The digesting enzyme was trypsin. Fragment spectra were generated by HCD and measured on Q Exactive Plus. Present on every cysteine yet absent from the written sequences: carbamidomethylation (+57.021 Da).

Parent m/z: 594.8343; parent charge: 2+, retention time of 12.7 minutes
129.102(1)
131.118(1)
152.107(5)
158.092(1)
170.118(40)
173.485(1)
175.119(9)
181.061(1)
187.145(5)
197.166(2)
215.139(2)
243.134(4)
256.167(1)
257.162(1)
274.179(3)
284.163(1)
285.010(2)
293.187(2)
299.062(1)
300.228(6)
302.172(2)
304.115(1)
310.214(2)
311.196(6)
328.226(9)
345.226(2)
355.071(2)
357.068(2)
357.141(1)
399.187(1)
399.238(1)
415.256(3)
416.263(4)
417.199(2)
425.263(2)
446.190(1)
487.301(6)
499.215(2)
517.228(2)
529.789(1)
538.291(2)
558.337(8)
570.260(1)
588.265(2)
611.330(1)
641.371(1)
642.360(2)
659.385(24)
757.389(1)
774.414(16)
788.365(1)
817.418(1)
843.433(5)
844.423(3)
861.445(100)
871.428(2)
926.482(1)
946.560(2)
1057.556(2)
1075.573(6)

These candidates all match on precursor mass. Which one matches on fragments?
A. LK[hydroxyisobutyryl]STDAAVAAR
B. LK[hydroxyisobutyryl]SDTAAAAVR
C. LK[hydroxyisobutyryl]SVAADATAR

Option B. Matched b and y ions per candidate: 10 for A, 12 for B and 8 for C.

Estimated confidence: 0.90
Fragment matches: 175.119 -> y1 | 345.226 -> y3 | 416.263 -> y4 | 487.301 -> y5 | 558.337 -> y6 | 659.385 -> y7 | 774.414 -> y8 | 861.445 -> y9 | 1075.573 -> y10 | 538.291 -> y10 2+ | 328.226 -> b2 | 415.256 -> b3 | 158.092 -> y1-NH3 | 257.162 -> y2-NH3 | 399.238 -> y4-NH3 | 641.371 -> y7-H2O | 642.360 -> y7-NH3 | 757.389 -> y8-NH3 | 843.433 -> y9-H2O | 844.423 -> y9-NH3 | 310.214 -> b2-H2O | 311.196 -> b2-NH3 | 300.228 -> a2 | 274.179 -> int(K[hydroxyisobutyryl]S-CO) | 284.163 -> int(K[hydroxyisobutyryl]S-H2O) | 302.172 -> int(K[hydroxyisobutyryl]S) | 304.115 -> int(SDT) | 399.187 -> int(K[hydroxyisobutyryl]SD-H2O) | 417.199 -> int(K[hydroxyisobutyryl]SD)